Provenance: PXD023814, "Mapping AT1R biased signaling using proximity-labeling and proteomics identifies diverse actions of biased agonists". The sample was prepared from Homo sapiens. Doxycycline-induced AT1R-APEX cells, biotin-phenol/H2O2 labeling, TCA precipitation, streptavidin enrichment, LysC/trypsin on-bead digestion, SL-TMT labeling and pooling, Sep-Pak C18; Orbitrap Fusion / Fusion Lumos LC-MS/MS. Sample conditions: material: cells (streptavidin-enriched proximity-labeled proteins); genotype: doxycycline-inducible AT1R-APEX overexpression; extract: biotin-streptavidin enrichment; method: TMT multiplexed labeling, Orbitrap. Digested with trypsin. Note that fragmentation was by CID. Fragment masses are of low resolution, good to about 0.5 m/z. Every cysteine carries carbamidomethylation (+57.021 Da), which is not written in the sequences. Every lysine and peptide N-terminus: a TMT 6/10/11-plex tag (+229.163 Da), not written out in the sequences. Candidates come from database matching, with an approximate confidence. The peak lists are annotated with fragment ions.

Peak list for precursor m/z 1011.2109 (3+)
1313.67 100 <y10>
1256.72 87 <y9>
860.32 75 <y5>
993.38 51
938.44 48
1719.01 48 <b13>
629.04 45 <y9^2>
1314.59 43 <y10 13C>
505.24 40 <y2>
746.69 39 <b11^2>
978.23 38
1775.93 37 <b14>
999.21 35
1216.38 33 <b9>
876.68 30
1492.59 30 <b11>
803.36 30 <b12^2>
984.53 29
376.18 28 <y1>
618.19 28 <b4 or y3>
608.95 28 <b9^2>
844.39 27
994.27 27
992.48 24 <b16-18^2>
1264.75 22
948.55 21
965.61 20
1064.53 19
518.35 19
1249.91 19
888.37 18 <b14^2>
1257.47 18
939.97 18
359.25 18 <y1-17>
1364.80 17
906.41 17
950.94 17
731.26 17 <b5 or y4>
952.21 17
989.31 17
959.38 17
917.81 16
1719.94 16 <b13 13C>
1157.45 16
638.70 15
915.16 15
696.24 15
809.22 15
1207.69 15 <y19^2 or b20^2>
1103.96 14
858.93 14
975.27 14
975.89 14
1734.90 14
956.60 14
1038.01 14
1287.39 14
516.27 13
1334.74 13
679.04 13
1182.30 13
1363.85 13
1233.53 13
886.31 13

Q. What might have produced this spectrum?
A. SGDELQDELFELLGPEGLELIEK
Reliability: 0.99